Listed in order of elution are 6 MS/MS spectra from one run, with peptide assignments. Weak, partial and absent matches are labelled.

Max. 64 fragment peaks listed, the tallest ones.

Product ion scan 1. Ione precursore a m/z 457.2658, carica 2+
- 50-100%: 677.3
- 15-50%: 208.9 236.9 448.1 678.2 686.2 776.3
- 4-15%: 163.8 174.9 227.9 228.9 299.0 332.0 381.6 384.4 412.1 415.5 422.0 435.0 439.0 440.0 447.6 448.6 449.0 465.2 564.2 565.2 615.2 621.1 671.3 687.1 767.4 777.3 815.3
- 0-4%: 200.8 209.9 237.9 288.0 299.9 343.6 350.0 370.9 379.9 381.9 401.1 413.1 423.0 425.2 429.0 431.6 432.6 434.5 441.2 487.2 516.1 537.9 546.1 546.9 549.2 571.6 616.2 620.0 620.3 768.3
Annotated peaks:
  677.3 y5
  678.2 y5 isotope
  208.9 a2
  236.9 b2
  448.1 prec-H2O 2+
  776.3 y6
  777.3 y6 isotope
  332.0 b3-H2O
  564.2 y4
  174.9 y1
  288.0 y2
  350.0 b3
  546.1 y4-H2O
Putative peptide: HVLFELR
Probability correct: 40%

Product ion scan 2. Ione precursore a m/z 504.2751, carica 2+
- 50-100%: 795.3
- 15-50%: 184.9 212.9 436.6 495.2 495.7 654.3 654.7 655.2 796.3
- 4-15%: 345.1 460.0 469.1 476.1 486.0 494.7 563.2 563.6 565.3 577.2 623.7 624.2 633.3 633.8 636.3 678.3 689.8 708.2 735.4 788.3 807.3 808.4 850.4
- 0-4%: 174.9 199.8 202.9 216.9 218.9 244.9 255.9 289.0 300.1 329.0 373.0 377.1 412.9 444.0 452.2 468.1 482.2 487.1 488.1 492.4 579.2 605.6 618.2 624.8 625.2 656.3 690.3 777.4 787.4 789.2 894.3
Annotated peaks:
  795.3 y7
  495.2 prec-H2O 2+
  796.3 y7 isotope
  212.9 b2
  184.9 a2
  690.3 y6-H2O
  377.1 y3
  300.1 b3
  777.4 y7-H2O
Putative peptide: IVSMTVTEK
Probability correct: 85%
Residues the ladder does not order: I1-V2, M4-V6, T7-K9

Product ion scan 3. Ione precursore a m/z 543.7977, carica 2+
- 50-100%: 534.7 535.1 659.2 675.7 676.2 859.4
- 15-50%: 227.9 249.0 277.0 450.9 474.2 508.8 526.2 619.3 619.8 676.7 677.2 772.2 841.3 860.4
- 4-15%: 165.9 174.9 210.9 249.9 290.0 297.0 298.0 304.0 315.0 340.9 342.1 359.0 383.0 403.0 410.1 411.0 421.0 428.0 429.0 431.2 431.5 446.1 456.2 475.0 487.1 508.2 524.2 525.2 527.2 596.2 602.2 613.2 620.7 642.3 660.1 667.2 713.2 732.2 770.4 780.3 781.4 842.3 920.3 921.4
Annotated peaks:
  534.7 prec-H2O 2+
  859.4 y8
  659.2 y6
  474.2 y4
  860.4 y8 isotope
  227.9 b2
  841.3 y8-H2O
  772.2 y7
  403.0 y3
  525.2 b5-NH3
  660.1 y6 isotope
  410.1 b4-H2O
  290.0 y2
  298.0 b3-NH3
  174.9 y1
  487.1 y9 2+
  315.0 b3
  596.2 b6-NH3
  210.9 b2-NH3
  667.2 b7-NH3
  456.2 y4-H2O
  642.3 y6-NH3
  297.0 b3-H2O
  613.2 b6
  428.0 b4
  475.0 y4 isotope
  780.3 b8-NH3
  524.2 b5-H2O
Putative peptide: LNSLNAALDR
Probability correct: 99%
Residues the ladder does not order: N5-A6

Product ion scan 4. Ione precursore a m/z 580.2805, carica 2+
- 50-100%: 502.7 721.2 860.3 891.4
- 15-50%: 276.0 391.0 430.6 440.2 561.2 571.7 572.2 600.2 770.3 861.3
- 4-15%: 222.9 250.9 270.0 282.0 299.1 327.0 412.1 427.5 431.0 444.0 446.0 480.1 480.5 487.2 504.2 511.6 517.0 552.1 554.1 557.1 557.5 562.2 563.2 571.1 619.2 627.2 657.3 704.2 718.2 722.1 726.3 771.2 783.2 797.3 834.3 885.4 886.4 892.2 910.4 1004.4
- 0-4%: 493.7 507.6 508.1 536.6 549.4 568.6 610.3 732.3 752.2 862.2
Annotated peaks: nothing assigned
Putative peptide: no confident match

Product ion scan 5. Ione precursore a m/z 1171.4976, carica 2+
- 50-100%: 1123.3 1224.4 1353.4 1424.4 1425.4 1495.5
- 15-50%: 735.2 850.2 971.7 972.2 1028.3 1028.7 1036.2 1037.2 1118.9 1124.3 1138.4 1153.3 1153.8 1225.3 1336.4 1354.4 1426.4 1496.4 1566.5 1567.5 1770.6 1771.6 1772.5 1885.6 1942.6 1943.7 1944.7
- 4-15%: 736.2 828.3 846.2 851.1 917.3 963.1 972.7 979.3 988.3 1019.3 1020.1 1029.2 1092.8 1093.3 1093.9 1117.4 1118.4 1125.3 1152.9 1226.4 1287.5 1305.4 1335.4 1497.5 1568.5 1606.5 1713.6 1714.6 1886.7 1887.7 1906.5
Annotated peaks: nothing assigned
Putative peptide: unidentified

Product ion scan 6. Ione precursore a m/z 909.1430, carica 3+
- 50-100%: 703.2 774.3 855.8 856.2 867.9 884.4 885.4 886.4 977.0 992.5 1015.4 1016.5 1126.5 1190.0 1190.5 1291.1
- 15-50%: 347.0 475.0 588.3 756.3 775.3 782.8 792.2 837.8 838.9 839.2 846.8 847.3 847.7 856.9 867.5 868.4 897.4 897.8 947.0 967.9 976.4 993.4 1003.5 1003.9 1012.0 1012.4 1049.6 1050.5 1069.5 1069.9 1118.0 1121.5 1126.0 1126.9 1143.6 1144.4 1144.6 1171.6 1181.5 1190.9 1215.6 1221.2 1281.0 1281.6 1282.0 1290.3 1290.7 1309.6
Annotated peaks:
  885.4 y17 2+
  1190.5 b23 2+
  1290.3 b25 2+
  1143.6 b11
  756.3 y14 2+ or b15-H2O 2+
  792.2 y15 2+
  1144.4 b11 isotope
Putative peptide: DELNPGIM[+15.9949]AGEADLSPAQARTILKAK
Probability correct: 65%
Also possible: GRIIEAGSHIELVEGGGIYADLWNR, probability 15%
The fragments do not clearly separate these candidates.

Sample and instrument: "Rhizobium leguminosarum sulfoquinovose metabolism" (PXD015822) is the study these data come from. Material from Rhizobium cf. leguminosarum was analysed. The study examines how Rhizobium leguminosarum metabolises sulfoquinovose by comparing whole-cell proteomes of cultures grown with and without sulfoquinovose. Five biological replicates per growth condition were analysed by label-free quantification. Whole-cell lysates in SDS buffer, acetone precipitation, urea/thiourea resuspension, TCEP reduction, chloroacetamide alkylation, overnight trypsin digestion, C18 StageTip cleanup; label-free DDA on LTQ Orbitrap Elite. Sample details: material: whole cell lysate; treatment: sulfoquinovose. Cleavage enzyme: trypsin. Acquisition details: instrument LTQ Orbitrap Elite, fragmentation CID. Fragment tolerance: 0.5 m/z.